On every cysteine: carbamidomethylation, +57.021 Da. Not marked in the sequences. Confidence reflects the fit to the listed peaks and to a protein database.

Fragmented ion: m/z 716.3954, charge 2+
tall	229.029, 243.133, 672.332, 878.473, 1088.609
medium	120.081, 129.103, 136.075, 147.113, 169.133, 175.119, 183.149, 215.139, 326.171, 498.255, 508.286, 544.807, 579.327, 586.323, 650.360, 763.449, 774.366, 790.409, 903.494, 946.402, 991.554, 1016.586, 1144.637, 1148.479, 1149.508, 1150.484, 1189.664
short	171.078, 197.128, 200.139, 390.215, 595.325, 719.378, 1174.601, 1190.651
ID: LETPLDLAALYGR
Certainty: almost certain
Molecular formula: C65H106N16O20
Monoisotopic mass: 1430.7769 Da
Matched intensity: 50%
From protein: Ankyrin repeat and sterile alpha motif domain-containing protein 1B (ANKS1B, Q7Z6G8)
Taxon: Homo sapiens
Peak assignments: y10 1088.609, y8 878.473, b2 243.133, y6 650.360, y9 991.554, y7 763.449, a2 215.139, b3-H2O 326.171, y10²⁺ 544.807, y5 579.327, y11 1189.664, Y immonium 136.075, y11-H2O²⁺ 586.323, y1 175.119, y4 508.286, y11²⁺ 595.325

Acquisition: Origin (species): Homo sapiens. Recorded for this sample: material: frontal cortex; clinical group: Alzheimer's disease. Digest: trypsin. The peptide ions were fragmented by HCD; the mass spectrometer was Orbitrap Eclipse.